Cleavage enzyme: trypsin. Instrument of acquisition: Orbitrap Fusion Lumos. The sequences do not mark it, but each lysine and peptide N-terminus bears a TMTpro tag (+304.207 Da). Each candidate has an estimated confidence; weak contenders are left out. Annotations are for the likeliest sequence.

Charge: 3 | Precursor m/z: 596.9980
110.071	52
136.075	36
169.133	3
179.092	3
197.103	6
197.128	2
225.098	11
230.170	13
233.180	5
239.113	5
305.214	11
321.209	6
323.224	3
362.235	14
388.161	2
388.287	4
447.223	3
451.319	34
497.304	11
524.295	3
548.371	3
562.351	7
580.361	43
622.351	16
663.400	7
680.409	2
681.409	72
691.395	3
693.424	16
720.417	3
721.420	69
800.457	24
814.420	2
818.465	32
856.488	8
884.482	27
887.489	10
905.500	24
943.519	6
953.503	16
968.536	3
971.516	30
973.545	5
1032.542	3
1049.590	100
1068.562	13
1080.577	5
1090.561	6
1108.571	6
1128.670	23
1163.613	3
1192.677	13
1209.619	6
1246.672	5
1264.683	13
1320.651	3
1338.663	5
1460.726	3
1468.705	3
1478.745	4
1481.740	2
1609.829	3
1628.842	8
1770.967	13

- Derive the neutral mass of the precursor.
  Computed: 1787.972 Da. Method: (m/z − 1.00728) × 3.

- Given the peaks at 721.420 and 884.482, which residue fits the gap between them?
  Observed 163.062, residue mass 163.063, matched to tyrosine (Y).

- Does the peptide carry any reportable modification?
  No modification to report.

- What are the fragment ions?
  451.319: y1 +K | 580.361: y2 +E | 681.409: y3 +T | 818.465: y4 +H | 905.500: y5 +S | 1068.562: y6 +Y | 1264.683: y8 +PV | 362.235: b1 +G | 622.351: b3 +YP | 721.420: b4 +V | 884.482: b5 +Y | 971.516: b6 +S | 1108.571: b7 +H | 1209.619: b8 +T | 1338.663: b9 +E | 562.351: y2-H2O | 663.400: y3-H2O | 800.457: y4-H2O | 887.489: y5-H2O | 1246.672: y8-H2O | 953.503: b6-H2O | 1090.561: b7-H2O | 1320.651: b9-H2O | 497.304: a2 | 693.424: a4 | 856.488: a5 | 943.519: a6 | 1080.577: a7 | 169.133: int(PV-CO) | 197.103: int(SH-CO) | 197.128: int(PV) | 225.098: int(SH) | 239.113: int(HT) | 388.161: int(YSH) | 447.223: int(PVYS) | 110.071: immonium H | 136.075: immonium Y | 305.214: whole tag

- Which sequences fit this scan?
  1. GYPVYSHTEK (0.99)

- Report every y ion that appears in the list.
  y1, y2, y3, y4, y5, y6 and y8.